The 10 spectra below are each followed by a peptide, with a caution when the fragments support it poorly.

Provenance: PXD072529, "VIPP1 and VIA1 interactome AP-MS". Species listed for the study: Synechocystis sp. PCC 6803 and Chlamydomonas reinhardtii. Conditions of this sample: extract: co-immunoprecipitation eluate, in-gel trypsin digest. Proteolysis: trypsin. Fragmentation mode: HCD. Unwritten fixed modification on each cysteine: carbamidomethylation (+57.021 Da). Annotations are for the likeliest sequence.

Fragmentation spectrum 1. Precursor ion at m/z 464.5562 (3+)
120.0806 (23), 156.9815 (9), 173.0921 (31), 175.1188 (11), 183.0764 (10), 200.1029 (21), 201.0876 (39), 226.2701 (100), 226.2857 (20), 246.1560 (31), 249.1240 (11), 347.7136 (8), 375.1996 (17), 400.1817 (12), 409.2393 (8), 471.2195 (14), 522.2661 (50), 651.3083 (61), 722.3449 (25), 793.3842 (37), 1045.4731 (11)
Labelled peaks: y1 (175.1188), y2 (246.1560), y3 (375.1996), y4 (522.2661), y5 (651.3083), y6 (722.3449), y7 (793.3842), b2 (201.0876), b4 (400.1817), b5 (471.2195), b2-H2O (183.0764), a2 (173.0921), AQ internal (200.1029), F immonium (120.0806)
Best match: AEAQAQAAEFEAR (confidence 0.99)
Modifications: none | Chemical formula: C58H90N18O22 | Calculated mass: 1390.6477 Da | Residues the ladder does not order: A1-E2, A3-Q4

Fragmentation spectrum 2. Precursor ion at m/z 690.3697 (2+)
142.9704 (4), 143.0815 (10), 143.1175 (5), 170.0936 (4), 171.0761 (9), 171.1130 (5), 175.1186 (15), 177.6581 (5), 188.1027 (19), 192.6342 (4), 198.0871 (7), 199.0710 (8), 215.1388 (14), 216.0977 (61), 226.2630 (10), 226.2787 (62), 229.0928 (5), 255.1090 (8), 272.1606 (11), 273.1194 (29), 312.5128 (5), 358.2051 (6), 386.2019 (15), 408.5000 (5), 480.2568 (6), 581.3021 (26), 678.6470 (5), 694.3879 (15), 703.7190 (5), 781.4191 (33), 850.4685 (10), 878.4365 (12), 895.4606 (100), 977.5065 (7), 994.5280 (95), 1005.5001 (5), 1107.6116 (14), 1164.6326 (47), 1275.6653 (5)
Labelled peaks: y1 (175.1186), y4 (480.2568), y5 (581.3021), y6 (694.3879), y7 (781.4191), y8 (895.4606), y9 (994.5280), y10 (1107.6116), y11 (1164.6326), b2 (216.0977), b3 (273.1194), b4 (386.2019), y8-NH3 (878.4365), y9-NH3 (977.5065), b2-H2O (198.0871), b2-NH3 (199.0710), b3-H2O (255.1090), a2 (188.1027), a4 (358.2051), GL-CO internal (143.1175), GL internal (171.1130), LT internal (215.1388), TGL internal (272.1606)
Best match: NTGLVNSLTAYAR (confidence 0.99)
Modifications: none | Chemical formula: C59H98N18O20 | Calculated mass: 1378.7205 Da | Residues the ladder does not order: N1-T2, A10-A12

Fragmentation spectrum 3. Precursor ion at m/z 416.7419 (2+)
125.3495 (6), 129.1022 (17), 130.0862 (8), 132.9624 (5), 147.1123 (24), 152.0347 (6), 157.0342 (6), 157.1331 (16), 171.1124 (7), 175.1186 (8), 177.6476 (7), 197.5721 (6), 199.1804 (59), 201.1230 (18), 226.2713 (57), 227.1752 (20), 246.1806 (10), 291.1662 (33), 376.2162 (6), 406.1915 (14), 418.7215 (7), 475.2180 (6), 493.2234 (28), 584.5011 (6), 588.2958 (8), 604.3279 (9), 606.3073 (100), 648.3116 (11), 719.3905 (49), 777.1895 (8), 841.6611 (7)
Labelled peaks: y1 (147.1123), y3 (291.1662), y4 (406.1915), y5 (493.2234), y6 (606.3073), y7 (719.3905), b2 (227.1752), y1-H2O (129.1022), y1-NH3 (130.0862), y5-H2O (475.2180), y6-H2O (588.2958), a2 (199.1804), LS internal (201.1230)
Best match: ILLSDGSK (confidence 0.99)
Modifications: none | Chemical formula: C36H65N9O13 | Calculated mass: 831.4702 Da | Residues the ladder does not order: G6-S7

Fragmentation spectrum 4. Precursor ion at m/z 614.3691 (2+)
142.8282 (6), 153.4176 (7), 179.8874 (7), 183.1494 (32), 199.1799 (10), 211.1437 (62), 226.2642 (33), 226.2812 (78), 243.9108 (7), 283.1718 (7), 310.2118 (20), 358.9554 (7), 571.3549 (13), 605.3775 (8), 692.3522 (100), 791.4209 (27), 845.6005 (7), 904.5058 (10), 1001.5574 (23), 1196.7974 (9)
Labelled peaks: y5 (692.3522), y6 (791.4209), y7 (904.5058), y8 (1001.5574), a2 (199.1799), PLV internal (310.2118)
Best match: LLPLVPLFCR (confidence 0.90)
Modifications: only the fixed ones | Chemical formula: C59H98N14O12S | Calculated mass: 1226.7209 Da | Residues the ladder does not order: P6-R10

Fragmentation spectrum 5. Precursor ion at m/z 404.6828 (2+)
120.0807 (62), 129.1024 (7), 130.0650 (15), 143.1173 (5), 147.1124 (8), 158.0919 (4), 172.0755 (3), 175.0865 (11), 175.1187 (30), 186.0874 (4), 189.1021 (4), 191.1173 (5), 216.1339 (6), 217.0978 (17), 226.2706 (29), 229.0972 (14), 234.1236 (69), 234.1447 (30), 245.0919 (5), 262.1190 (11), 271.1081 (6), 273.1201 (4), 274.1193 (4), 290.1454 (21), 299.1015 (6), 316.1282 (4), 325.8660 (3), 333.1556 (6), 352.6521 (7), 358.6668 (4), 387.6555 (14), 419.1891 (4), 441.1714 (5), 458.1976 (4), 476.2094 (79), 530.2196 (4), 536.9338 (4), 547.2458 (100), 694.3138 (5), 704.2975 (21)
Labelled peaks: y1 (175.1187), y2 (290.1454), y3 (419.1891), y4 (476.2094), y5 (547.2458), y6 (694.3138), b2 (262.1190), b3 (333.1556), y1-NH3 (158.0919), y2-NH3 (273.1201), y4-H2O (458.1976), y5-NH3 (530.2196), b2-NH3 (245.0919), b3-NH3 (316.1282), a2 (234.1236), F immonium (120.0807)
Best match: NFAGEDR (confidence 0.99)
Modifications: none | Chemical formula: C33H49N11O13 | Calculated mass: 807.3511 Da | Residues the ladder does not order: none

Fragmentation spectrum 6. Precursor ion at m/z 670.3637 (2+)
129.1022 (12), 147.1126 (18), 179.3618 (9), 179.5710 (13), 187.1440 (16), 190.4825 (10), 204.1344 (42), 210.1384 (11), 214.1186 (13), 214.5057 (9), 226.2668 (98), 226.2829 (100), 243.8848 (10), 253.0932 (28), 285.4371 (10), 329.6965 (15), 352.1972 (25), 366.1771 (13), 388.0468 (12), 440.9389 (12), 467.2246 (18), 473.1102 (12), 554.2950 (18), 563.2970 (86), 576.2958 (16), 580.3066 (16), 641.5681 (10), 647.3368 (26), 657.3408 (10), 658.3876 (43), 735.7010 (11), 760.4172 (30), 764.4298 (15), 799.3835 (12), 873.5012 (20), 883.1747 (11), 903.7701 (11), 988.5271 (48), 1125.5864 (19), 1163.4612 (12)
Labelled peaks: y1 (147.1126), y2 (204.1344), y6 (576.2958), y7 (647.3368), y8 (760.4172), y9 (873.5012), y10 (988.5271), y11 (1125.5864), y11 2+ (563.2970), b3 (352.1972), b4 (467.2246), b5 (580.3066), b7 (764.4298), y1-H2O (129.1022), y11-H2O 2+ (554.2950), a2 (187.1440), HD internal (253.0932), LHD internal (366.1771)
Best match: TLHDLLAATAEGK (confidence 0.99)
Modifications: none | Chemical formula: C58H98N16O20 | Calculated mass: 1338.7143 Da | Residues the ladder does not order: T1-L2, A8-E11

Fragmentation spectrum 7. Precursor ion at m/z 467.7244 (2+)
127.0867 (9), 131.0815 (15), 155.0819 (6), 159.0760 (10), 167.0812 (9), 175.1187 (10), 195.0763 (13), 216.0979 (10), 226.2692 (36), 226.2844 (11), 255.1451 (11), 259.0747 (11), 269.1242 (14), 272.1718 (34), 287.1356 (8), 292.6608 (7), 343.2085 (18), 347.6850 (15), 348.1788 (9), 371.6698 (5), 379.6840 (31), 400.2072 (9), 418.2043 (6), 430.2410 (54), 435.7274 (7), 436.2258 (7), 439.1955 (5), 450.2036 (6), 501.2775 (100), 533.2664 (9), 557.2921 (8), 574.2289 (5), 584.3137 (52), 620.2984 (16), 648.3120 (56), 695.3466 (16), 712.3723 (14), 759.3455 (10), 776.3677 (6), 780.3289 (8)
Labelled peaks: y1 (175.1187), y2 (272.1718), y3 (343.2085), y4 (430.2410), y5 (501.2775), y6 (648.3120), y7 (776.3677), b2 (159.0760), b3 (287.1356), y2-NH3 (255.1451), y6-CH4SO (584.3137), y7-CH4SO (712.3723), y7-NH3 (759.3455), y7-H2O 2+ (379.6840), b3-H2O (269.1242), b6-H2O (574.2289), a2 (131.0815), parent-CH4SO 2+ (435.7274), SQ internal (216.0979), parent-CH4SO 2+ 13C (436.2258)
Best match: ASQM[Oxidation]ASAPR (confidence 0.99)
Modifications: oxidation on M4 | Chemical formula: C36H63N13O14S | Calculated mass: 933.4338 Da | Residues the ladder does not order: A1-S2

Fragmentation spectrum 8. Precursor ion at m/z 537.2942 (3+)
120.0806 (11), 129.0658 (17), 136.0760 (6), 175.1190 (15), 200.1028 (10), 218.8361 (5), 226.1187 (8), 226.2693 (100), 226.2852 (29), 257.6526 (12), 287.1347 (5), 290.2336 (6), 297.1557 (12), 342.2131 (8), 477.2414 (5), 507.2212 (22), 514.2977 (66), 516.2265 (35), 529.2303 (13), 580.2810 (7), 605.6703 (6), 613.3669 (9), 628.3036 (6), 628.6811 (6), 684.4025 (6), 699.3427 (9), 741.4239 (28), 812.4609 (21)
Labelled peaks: y6 (514.2977), y6 2+ (257.6526), y7 (613.3669), y8 (684.4025), y9 (741.4239), y10 (812.4609), b2 (129.0658), b3 (200.1028), b4 (287.1347), b10 (699.3427), y4-H2O (342.2131), PGA internal (226.1187), PGAA internal (297.1557)
Best match: GAASAAAAAGVAGAVPGAAAK (confidence 0.90)
Modifications: none | Chemical formula: C68H116N22O23 | Calculated mass: 1608.8584 Da | Residues the ladder does not order: G1-A2, A5-G10, P16-K21

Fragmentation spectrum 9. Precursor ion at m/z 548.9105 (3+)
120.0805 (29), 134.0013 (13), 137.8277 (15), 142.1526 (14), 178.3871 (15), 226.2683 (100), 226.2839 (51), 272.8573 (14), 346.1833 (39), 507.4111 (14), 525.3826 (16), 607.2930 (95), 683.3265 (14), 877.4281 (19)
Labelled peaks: y4 (346.1833), y7 (607.2930), y11 (877.4281), F immonium (120.0805)
Best match: STSGFCQGGGVGGFGGGR (confidence 0.60); other (confidence 0.40)

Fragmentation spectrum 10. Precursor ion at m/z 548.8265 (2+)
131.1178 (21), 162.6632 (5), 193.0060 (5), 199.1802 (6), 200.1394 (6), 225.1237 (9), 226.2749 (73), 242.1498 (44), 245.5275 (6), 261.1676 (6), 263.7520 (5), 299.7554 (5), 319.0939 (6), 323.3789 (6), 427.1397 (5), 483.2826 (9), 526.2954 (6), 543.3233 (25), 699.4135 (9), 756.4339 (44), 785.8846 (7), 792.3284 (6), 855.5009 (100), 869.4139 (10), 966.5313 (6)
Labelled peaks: y5 (543.3233), y7 (699.4135), y8 (756.4339), y9 (855.5009), b2 (242.1498), y5-NH3 (526.2954), y10-NH3 (966.5313), y10-H2O 2+ (483.2826), b2-NH3 (225.1237)
Best match: LQVGGVPLGTR (confidence 0.90)
Modifications: none | Chemical formula: C48H85N15O14 | Calculated mass: 1095.6400 Da | Residues the ladder does not order: L1-Q2, G5-V6, P7-R11